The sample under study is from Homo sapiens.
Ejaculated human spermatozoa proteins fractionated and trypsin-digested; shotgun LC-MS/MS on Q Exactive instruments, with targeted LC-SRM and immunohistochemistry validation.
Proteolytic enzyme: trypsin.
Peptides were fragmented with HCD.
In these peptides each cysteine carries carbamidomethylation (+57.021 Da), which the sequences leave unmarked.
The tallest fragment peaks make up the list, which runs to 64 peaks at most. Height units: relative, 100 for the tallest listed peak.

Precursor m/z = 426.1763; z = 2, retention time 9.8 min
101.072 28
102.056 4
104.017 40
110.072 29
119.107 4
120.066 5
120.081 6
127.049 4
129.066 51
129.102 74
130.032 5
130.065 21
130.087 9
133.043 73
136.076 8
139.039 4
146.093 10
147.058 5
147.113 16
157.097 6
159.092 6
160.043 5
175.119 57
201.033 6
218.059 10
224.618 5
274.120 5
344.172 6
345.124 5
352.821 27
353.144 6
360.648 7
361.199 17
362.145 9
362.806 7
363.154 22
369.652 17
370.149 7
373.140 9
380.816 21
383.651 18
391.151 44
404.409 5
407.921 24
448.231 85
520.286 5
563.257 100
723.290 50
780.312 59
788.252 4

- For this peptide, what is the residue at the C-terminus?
  Arginine (R)

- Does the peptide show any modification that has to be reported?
  No.

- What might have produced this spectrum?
  #1 AGCDSWR (confidence 99%)

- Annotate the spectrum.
  101.072 -> a2, 129.066 -> b2, 133.043 -> imm C(cam), 159.092 -> imm W, 175.119 -> y1, 218.059 -> int(GC), 274.120 -> int(SW), 344.172 -> y2-NH3, 353.144 -> y5-H2O 2+, 361.199 -> y2, 362.145 -> y5 2+, 448.231 -> y3, 563.257 -> y4, 723.290 -> y5, 780.312 -> y6

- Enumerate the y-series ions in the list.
  y1, y2, y3, y4, y5 and y6.

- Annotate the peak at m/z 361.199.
  Assignment for m/z 361.199: y2, i.e. the last 2 residues (WR), charge 1+.

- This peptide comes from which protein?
  DnaJ homolog subfamily B member 8 (DNAJB8, Q8NHS0), residues 68 to 74.

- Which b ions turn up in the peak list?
  b2.